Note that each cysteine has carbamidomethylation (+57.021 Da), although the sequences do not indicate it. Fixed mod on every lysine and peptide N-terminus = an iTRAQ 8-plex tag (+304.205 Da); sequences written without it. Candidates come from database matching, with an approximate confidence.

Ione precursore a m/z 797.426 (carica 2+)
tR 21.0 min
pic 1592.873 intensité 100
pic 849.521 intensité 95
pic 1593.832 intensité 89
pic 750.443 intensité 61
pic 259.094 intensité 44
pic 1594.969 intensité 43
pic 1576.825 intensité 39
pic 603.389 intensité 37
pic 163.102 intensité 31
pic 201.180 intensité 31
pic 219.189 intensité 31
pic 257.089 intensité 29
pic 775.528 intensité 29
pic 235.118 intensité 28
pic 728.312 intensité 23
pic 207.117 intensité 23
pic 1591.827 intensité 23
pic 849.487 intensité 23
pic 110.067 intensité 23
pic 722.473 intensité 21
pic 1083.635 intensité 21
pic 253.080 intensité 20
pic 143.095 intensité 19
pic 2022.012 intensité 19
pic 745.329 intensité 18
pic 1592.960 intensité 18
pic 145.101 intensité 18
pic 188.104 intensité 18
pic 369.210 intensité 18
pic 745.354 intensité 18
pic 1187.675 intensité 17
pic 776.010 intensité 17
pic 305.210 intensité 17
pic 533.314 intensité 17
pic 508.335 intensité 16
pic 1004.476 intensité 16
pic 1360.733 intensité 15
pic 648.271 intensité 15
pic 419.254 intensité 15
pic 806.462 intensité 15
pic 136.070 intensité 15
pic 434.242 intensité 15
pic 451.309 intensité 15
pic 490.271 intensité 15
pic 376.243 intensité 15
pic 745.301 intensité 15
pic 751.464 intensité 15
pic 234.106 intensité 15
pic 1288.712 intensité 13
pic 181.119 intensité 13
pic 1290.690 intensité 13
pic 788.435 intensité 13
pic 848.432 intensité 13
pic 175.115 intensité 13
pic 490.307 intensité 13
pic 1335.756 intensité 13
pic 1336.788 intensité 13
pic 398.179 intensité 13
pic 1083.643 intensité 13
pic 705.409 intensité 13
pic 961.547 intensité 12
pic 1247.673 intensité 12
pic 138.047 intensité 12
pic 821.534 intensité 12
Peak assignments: 234.11 [y2], 419.25 [b1], 533.31 [b7-H2O^2+], 603.39 [b3], 648.27 [y5], 728.31 [y6-NH3], 745.33 [y6], 750.44 [b4], 849.52 [b5], 1083.64 [b7], 1360.73 [b9], 1593.83 [precursor]
Call: NALFVPHYNTN
How sure: very strong
Modified residues: only the fixed ones; Theoretical neutral mass: 1592.8254 Da; Intensity explained: 28%; Cleavages seen: 7 of 10; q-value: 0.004; Neutral mass: 1592.837 Da; Order taken from the database: A2-L3, Y8-N9, T10-N11

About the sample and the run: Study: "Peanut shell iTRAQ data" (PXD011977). Source organism: Arachis hypogaea. Experimental condition: run type: fraction series; material: shell; extract: high-pH reversed-phase peptide fraction; itraq channels: mixed treatment conditions. Proteins were digested with trypsin. Instrument: TripleTOF 5600.